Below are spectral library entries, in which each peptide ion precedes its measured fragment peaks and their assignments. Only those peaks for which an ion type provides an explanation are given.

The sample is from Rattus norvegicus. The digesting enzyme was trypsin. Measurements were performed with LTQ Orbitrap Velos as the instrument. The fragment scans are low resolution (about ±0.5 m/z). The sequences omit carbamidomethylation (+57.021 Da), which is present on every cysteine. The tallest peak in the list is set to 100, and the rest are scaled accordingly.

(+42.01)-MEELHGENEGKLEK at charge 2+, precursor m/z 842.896
432.19, 26 b3 | 545.24, 15 b4 | 570.98, 49 y10^2 | 574.42, 42 y5 | 584.85, 19 b10^2
627.60, 23 y11^2 | 682.32, 93 b5 | 683.32, 29 b5 13C | 817.41, 28 y7 | 833.78, 31 precursor-H2O^2
868.31, 70 b7 | 929.49, 23 y8-NH3 | 946.54, 17 y8 | 982.44, 32 b8 | 983.40, 19 b8 13C
1003.53, 100 y9 | 1004.55, 67 y9 13C | 1111.44, 41 b9 | 1140.67, 42 y10 | 1168.49, 23 b10
1296.58, 21 b11 | 1538.70, 21 b13
Posterior probability: 99%